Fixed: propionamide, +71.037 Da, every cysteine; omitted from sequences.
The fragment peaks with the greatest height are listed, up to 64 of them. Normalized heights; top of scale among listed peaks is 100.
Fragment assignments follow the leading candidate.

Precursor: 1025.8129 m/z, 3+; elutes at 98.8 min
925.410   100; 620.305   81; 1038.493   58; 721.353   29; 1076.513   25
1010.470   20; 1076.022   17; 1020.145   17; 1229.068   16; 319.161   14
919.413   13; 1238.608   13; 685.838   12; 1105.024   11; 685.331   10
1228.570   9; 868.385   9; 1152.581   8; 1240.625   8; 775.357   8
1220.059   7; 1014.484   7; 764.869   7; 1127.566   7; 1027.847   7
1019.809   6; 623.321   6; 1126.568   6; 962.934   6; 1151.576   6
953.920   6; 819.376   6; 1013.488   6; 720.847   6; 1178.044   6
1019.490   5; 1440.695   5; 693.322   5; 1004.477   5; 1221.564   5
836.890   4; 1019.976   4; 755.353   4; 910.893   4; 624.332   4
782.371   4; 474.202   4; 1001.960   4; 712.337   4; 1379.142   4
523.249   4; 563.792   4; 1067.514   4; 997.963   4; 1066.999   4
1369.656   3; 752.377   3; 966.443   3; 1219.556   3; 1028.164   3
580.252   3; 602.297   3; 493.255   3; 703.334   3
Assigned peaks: no ion series assigned
Best match: no reliable match

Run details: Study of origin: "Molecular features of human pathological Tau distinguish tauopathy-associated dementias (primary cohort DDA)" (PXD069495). Species sampled: Homo sapiens. Conditions of this sample: material: cerebral cortex; clinical group: chronic traumatic encephalopathy; extract: sarkosyl-insoluble fraction. Proteolysis was carried out with trypsin. Measured on timsTOF Pro.